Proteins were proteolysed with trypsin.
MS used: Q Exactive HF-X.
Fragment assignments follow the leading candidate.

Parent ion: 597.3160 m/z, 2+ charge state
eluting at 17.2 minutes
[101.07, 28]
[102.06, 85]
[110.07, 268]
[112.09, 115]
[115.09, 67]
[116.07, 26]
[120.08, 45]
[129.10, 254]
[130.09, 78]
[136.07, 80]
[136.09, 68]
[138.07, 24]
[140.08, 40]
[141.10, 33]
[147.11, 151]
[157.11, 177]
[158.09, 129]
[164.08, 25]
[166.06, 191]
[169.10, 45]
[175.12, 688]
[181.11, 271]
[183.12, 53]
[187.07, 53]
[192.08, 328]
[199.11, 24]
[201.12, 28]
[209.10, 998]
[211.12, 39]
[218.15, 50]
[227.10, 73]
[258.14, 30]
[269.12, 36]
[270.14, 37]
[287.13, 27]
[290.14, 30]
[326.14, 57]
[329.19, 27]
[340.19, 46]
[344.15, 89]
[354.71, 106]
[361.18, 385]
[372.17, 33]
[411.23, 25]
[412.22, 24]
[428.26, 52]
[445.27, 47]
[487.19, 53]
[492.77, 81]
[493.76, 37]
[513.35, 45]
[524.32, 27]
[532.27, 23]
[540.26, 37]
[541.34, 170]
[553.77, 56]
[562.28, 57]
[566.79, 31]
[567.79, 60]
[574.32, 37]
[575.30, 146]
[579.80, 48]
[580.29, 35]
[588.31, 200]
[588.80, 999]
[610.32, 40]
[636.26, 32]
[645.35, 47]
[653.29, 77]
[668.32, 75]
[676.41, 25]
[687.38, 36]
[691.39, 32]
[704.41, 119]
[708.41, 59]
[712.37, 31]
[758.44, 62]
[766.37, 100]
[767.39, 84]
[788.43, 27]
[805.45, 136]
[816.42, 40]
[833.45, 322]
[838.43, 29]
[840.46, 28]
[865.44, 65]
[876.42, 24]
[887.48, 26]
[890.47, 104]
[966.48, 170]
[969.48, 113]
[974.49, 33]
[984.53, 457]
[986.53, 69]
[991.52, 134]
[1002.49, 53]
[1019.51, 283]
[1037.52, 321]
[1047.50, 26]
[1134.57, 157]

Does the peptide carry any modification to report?
Nope.

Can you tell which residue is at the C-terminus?
It is arginine (R).

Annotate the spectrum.
y(1) +R	175.12
y(3) +GE	361.18
y(5) +YE	653.29
y(6) +I	766.37
y(7) +V	865.44
y(8) +T	966.48
y(9) +A	1037.52
b(3) +RAT	329.19
b(4) +V	428.26
b(5) +I	541.34
b(6) +Y	704.41
b(7) +E	833.45
b(8) +G	890.47
b(9) +E	1019.51
y(1)-H2O	157.11
y(1)-NH3	158.09
y(2)-NH3	287.13
y(3)-NH3	344.15
y(5)-NH3	636.26
b(2)-NH3	211.12
b(5)-NH3	524.32
b(6)-NH3	687.38
b(7)-NH3	816.42
b(9)-NH3	1002.49
a(5)	513.35
a(6)	676.41
a(7)	805.45
a(9)	991.52
prec-H2O²⁺	588.31
prec-NH3²⁺	588.80
int. EG	187.07
int. TV	201.12
imm E	102.06
imm R-NH3	112.09
imm Y	136.07

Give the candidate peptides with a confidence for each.
RATVIYEGER
Confidence: 0.99

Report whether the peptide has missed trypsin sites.
Missed sites: 1, after R1.

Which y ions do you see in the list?
y1, y3, y5, y6, y7, y8 and y9.